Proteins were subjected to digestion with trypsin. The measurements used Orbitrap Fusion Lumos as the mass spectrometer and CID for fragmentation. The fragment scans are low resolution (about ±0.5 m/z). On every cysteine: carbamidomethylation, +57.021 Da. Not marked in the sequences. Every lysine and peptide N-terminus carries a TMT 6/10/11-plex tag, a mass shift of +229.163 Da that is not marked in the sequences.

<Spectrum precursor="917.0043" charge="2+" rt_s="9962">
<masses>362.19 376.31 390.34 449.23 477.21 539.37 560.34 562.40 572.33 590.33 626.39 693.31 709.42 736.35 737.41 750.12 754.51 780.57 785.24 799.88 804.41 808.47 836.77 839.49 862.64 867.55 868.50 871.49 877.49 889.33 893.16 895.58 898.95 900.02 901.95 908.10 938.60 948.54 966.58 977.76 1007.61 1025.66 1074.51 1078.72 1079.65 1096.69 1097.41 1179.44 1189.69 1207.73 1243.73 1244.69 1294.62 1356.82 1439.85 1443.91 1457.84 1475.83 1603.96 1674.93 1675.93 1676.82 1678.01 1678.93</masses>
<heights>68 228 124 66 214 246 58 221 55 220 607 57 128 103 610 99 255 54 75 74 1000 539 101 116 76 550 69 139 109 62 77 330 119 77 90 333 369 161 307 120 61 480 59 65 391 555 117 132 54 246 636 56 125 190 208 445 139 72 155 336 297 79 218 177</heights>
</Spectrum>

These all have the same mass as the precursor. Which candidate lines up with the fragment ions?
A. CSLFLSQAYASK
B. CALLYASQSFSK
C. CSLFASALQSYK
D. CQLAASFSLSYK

C, i.e. CSLFASALQSYK.

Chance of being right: 99%
Explained peaks: y1 at 376.31, y2 at 539.37, y3 at 626.39, y4 at 754.51, y5 at 867.55, y6 at 938.60, y7 at 1025.66, y8 at 1096.69, y9 at 1243.73, y10 at 1356.82, y11 at 1443.91, b1 at 390.34, b2 at 477.21, b3 at 590.33, b4 at 737.41, b5 at 808.47, b6 at 895.58, b7 at 966.58, b8 at 1079.65, b9 at 1207.73, b10 at 1294.62, b11 at 1457.84, y7-H2O at 1007.61, y8-H2O at 1078.72, b3-H2O at 572.33, b6-H2O at 877.49, b7-H2O at 948.54, b9-H2O at 1189.69, b11-H2O at 1439.85, a1 at 362.19, a2 at 449.23, a3 at 562.40, a4 at 709.42, a5 at 780.57, prec-H2O²⁺ at 908.10, y5 13C at 868.50, y9 13C at 1244.69